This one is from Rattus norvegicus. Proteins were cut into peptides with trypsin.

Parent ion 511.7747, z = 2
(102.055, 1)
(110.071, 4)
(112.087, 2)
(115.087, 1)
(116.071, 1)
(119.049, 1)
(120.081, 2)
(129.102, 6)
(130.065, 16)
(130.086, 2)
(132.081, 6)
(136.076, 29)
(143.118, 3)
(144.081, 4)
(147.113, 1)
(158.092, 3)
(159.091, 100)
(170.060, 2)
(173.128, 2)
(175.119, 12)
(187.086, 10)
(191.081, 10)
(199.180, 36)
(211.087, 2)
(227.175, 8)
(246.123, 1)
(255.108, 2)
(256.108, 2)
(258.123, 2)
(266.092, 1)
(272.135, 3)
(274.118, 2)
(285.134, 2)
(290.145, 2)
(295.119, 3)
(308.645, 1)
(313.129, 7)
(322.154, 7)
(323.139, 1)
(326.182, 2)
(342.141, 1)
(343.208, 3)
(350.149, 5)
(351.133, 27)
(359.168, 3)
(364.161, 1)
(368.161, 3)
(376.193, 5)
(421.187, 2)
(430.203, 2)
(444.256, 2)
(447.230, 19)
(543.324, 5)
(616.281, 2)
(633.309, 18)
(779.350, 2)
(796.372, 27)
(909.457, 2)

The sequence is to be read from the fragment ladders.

The 2+ precursor ion, m/z 511.7747, has neutral mass 1021.535 Da.

The y ions, taken from the C-terminus, build up from water plus a proton (19.018):
y1 175.119: +156.101 = R
y3 376.193: +201.074 = tentatively N + S, order unknown
y4 447.230: +71.037 = A
y5 633.309: +186.079 = W
y6 796.372: +163.063 = Y
y7 909.457: +113.085 = L/I
Last y ion to MH+: 113.09 = L/I

That gives LLYWA[201.074 Da]R; these steps do not settle the rest. L = Leu or Ile.

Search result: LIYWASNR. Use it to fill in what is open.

Gap 201.074 -> SN (201.075)
Whole peptide: calculated 1021.535 Da, measured 1021.535.

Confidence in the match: almost certain, 99%
Interpreted peaks: 112.09 = immonium R-NH3; 136.08 = immonium Y; 158.09 = y1-NH3; 159.09 = immonium W; 175.12 = y1; 199.18 = a2; 227.18 = b2; 258.12 = int WA; 272.14 = y2-NH3; 308.65 = y5-NH3^2; 322.15 = int YW-CO; 350.15 = int YW; 359.17 = y3-NH3; 376.19 = y3; 421.19 = int YWA; 430.20 = y4-NH3; 447.23 = y4; 616.28 = y5-NH3; 633.31 = y5; 779.35 = y6-NH3; 796.37 = y6; 909.46 = y7